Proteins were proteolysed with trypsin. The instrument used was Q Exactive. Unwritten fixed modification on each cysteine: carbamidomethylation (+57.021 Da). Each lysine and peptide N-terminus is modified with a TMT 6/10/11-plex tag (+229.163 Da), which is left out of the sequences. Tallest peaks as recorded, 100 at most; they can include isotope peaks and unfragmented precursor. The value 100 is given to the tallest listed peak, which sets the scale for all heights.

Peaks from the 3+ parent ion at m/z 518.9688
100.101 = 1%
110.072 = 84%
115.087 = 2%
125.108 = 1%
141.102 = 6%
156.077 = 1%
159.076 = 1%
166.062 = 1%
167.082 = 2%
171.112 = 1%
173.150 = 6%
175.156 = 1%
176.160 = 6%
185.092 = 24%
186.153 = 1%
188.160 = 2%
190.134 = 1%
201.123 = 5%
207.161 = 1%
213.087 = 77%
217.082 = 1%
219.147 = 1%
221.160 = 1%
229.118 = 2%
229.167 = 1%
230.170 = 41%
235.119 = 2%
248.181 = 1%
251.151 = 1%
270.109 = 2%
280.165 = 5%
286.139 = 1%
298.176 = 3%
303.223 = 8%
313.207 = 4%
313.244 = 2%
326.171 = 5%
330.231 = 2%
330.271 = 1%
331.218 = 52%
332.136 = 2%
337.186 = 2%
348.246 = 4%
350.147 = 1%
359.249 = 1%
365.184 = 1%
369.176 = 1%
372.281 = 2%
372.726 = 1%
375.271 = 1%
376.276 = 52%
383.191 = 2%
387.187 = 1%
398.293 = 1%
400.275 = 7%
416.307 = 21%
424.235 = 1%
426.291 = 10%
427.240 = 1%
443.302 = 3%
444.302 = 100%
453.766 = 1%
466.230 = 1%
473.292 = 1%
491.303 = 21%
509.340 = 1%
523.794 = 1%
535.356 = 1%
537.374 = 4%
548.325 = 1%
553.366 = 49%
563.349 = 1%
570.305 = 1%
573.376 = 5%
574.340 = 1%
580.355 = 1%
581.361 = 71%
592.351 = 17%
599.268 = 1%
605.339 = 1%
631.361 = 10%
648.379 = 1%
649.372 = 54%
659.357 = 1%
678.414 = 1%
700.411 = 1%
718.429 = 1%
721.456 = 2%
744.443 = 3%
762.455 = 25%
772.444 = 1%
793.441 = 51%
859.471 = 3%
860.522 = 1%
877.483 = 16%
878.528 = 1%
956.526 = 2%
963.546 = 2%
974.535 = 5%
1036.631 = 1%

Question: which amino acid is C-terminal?
Lysine, K.

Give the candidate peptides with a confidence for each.
TLHPDLGTDK
How sure: very strong
Other contenders: none close

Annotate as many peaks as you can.
mz,ion
110.072,immonium H
159.076,internal GT
171.112,internal LG
185.092,internal PD-28
201.123,internal DL-28
213.087,internal PD
217.082,internal TD
229.118,internal DL
230.170,cleaved tag
235.119,internal HP
251.151,internal LH
286.139,internal DLG
303.223,a1
326.171,internal PDL
331.218,b1
350.147,internal HPD
359.249,y1-17
372.726,y5-18^2+
376.276,y1
383.191,internal PDLG
387.187,internal DLGT
416.307,a2
426.291,b2-18
444.302,b2
453.766,b6^2+
473.292,y2-18
491.303,y2
523.794,b8-18^2+
553.366,a3
563.349,b3-18
574.340,y3-18
581.361,b3
592.351,y3
599.268,internal PDLGTD
631.361,y4-18
649.372,y4
678.414,b4
744.443,y5-18
762.455,y5
793.441,b5
859.471,y6-18
877.483,y6
956.526,y7-18
963.546,b7
974.535,y7

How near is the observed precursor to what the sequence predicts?
The calculated m/z equals 518.9679; accordingly, the error equals +1.7 ppm.

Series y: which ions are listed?
y1, y2, y3, y4, y5, y6 and y7.

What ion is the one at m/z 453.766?
m/z 453.766: b6^2+, the first 6 residues (TLHPDL), charge 2+.

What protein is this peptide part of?
L-lactate dehydrogenase A chain (LDHA, P00338), residues 213 to 222.